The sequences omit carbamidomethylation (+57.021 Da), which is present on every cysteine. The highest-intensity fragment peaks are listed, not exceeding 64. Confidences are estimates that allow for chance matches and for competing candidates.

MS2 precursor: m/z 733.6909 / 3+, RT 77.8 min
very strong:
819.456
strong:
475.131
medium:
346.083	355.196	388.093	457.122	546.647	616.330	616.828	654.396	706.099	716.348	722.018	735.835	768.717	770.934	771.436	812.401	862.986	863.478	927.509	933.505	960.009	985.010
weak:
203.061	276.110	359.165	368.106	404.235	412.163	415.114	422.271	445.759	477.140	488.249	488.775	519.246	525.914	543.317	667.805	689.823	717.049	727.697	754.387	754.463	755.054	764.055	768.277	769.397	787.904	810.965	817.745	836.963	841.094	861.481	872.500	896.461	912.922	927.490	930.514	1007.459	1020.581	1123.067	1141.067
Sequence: DDDESPGLYGFLHVIVHSAK (fairly confident)
Modified residues: none; Monoisotopic mass: 2198.0644 Da; Error: -6.1 ppm; Share of listed intensity explained: 37%; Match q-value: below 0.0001; Protein: Active breakpoint cluster region-related protein (ABR, Q12979); Residues: 495-514; Organism: Homo sapiens; Measured neutral mass: 2198.051 Da; Order taken from the database: G7-L12, H13-V14, I15-K20
Peak annotations: 819.456 y15++, 475.131 b4, 346.083 b3, 771.436 y14++ isotope, 457.122 b4-H2O, 985.010 y18++, 770.934 y14++, 654.396 y6, 862.986 y16++, 355.196 int SPGL, 445.759 y8++, 872.500 y8-H2O, 727.697 p-H2O+++, 488.249 int PGLYG, 927.490 y17++

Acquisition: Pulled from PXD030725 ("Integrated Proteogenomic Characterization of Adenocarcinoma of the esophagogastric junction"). The sample originates from Homo sapiens. Experimental condition: material: esophagogastric junction tissue. enzyme=trypsin. MS instrument: autoflex.